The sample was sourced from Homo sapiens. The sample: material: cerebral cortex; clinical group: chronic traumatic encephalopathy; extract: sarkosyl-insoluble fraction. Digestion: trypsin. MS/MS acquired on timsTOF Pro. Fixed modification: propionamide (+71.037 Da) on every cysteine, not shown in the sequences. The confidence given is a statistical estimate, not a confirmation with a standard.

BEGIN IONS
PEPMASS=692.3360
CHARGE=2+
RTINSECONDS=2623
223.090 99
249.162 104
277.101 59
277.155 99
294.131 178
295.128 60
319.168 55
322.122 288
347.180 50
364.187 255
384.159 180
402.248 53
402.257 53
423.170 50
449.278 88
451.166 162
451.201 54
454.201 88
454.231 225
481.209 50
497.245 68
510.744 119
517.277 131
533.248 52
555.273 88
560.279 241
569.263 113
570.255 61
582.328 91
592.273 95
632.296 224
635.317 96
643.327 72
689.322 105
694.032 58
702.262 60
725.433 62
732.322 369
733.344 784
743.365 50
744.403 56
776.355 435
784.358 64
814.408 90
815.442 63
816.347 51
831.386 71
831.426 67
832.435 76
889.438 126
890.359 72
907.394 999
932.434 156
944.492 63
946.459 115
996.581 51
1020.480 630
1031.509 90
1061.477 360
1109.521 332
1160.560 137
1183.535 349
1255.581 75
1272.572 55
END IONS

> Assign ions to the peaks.
b3 364.187, y3 402.248, int YLC 451.201, y7^2 454.201, y8^2 510.744, y4 517.277, y9^2 592.273, y5 632.296, y6 733.344, y7-NH3 890.359, y7 907.394, y8 1020.480, y9 1183.535

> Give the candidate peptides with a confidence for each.
TVYLCTDDNLR, probability 99%
Another precursor seems to contribute: CFETVYDGYSK, 2+, precursor 691.81. Ions: b2 322.122, b3 451.166, y4 454.231, y6 732.322, y7 831.386, y8 932.434, y9 1061.477